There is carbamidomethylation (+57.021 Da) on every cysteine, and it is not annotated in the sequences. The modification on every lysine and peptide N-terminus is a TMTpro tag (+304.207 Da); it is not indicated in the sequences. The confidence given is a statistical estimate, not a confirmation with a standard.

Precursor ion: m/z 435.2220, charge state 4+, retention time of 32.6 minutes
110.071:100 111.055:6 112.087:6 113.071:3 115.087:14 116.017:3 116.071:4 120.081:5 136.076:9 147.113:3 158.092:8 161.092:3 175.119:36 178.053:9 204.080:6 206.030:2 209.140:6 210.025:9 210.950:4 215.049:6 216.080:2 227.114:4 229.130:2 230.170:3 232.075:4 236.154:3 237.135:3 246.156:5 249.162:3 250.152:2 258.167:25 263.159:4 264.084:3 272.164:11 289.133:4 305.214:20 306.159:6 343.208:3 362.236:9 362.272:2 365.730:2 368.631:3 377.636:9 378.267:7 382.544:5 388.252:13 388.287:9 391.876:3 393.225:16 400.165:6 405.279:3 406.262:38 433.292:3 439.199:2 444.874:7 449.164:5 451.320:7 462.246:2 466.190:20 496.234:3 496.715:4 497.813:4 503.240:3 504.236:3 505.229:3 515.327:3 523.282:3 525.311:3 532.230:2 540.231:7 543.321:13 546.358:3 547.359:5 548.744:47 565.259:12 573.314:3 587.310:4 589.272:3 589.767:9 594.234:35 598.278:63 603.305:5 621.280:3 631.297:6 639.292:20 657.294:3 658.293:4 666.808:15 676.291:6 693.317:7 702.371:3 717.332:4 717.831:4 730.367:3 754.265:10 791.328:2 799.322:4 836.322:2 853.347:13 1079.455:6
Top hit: THVSRCQVCMR (prob. 0.99)
Mods: only the fixed ones
Chemical formula: C63[13C]7H121N23[15N]2O20S3
Share of listed intensity explained: 59%
Protein match: Collagen alpha-1(IV) chain (Col4a1, P02463)
Location: 1657-1667
Protein's organism: Mus musculus
Measured neutral mass: 1736.859 Da
Annotated peaks: 175.119 (y1+ +R), 306.159 (y2+ +M), 466.190 (y3+ +C), 565.259 (y4+ +V), 693.317 (y5+ +Q), 853.347 (y6+ +C), 505.229 (y7++ +R), 548.744 (y8++ +S), 598.278 (y9++ +V), 666.808 (y10++ +H), 444.874 (y10+++), 406.262 (b1+ +T), 543.321 (b2+ +H), 272.164 (b2++), 523.282 (b6++), 587.310 (b7++ +Q), 391.876 (b7+++), 158.092 (y1-NH3+), 289.133 (y2-NH3+), 449.164 (y3-NH3+), 676.291 (y5-NH3+), 836.322 (y6-NH3+), 496.715 (y7-NH3++), 1079.455 (y8-NH3+), 540.231 (y8-NH3++), 589.272 (y9-H2O++), 589.767 (y9-NH3++), 658.293 (y10-NH3++), 525.311 (b2-H2O+), 263.159 (b2-H2O++), 378.267 (a1+), 515.327 (a2+), 209.140 (HV-CO internal), 237.135 (HV internal), 343.208 (VSR internal), 503.240 (VSRC internal), 532.230 (SRCQ internal), 110.071 (imm(H)), 112.087 (imm(R-NH3)), 305.214 (whole tag)

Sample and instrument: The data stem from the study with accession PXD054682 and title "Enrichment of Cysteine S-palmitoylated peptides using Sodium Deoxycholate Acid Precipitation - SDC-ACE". Organisms in this study: Acyrthosiphon pisum and Mus musculus. The sample: material: tissue membrane protein fraction (pooled TMT mix of six tissues); tmt channels: kidney, heart, brain, liver, brown adipose tissue, white adipose tissue (2 replicates each), tissue mixture; extract: SDC-ACE enriched de-palmitoylated peptides; method: TMTpro labelling, high pH RP fractionation, Orbitrap Exploris 480, HCD; fraction: high pH fraction 05. Proteins were proteolysed with trypsin. Dissociation method: HCD.